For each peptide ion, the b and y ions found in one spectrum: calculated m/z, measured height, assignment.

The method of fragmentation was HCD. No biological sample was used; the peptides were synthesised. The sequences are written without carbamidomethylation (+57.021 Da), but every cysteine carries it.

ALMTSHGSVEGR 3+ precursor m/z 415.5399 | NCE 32
{175.119, 11} [y1]|{185.128, 22} [b2]|{232.140, 27} [y2]|{361.183, 8} [y3]|{371.186, 73} [y7++]
{414.702, 32} [y8++]|{460.251, 7} [y4]|{465.225, 25} [y9++]|{530.746, 32} [y10++]|{547.283, 19} [y5]
{587.288, 5} [y11++]|{604.305, 100} [y6]|{741.364, 18} [y7]|{828.396, 21} [y8]|{929.444, 10} [y9]

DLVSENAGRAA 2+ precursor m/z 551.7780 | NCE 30
{161.092, 5} [y2]|{229.118, 70} [b2]|{317.193, 2} [y3]|{328.187, 12} [b3]|{374.215, 12} [y4]
{388.188, 2} [y8++]|{415.219, 4} [b4]|{437.723, 4} [y9++]|{445.252, 9} [y5]|{559.295, 23} [y6]
{688.337, 18} [y7]|{729.341, 2} [b7]|{775.369, 100} [y8]|{874.438, 27} [y9]

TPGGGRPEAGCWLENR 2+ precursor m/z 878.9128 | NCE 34
{175.119, 66} [y1]|{199.108, 14} [b2]|{256.129, 5} [b3]|{289.162, 88} [y2]|{418.204, 5} [y3]
{526.273, 27} [b6]|{531.289, 9} [y4]|{613.772, 6} [b12++]|{616.280, 9} [y10++]|{717.368, 15} [y5]
{752.369, 12} [b8]|{779.863, 14} [y14++]|{828.389, 22} [y15++]|{877.398, 5} [y6]|{934.420, 17} [y7]
{1005.457, 38} [y8]|{1040.458, 12} [b11]|{1134.500, 7} [y9]|{1226.537, 10} [b12]|{1231.552, 100} [y10]
{1339.621, 5} [b13]|{1468.664, 21} [b14]

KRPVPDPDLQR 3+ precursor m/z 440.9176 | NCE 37
{175.119, 27} [y1]|{191.632, 2} [b3++]|{241.166, 4} [b4++]|{285.203, 16} [b2]|{289.692, 7} [b5++]
{303.178, 11} [y2]|{314.674, 21} [y5++]|{347.206, 7} [b6++]|{382.256, 3} [b3]|{416.262, 76} [y3]
{481.325, 45} [b4]|{531.289, 57} [y4]|{578.377, 2} [b5]|{628.341, 100} [y5]|{693.404, 26} [b6]
{743.368, 5} [y6]|{840.421, 2} [y7]|{905.484, 1} [b8]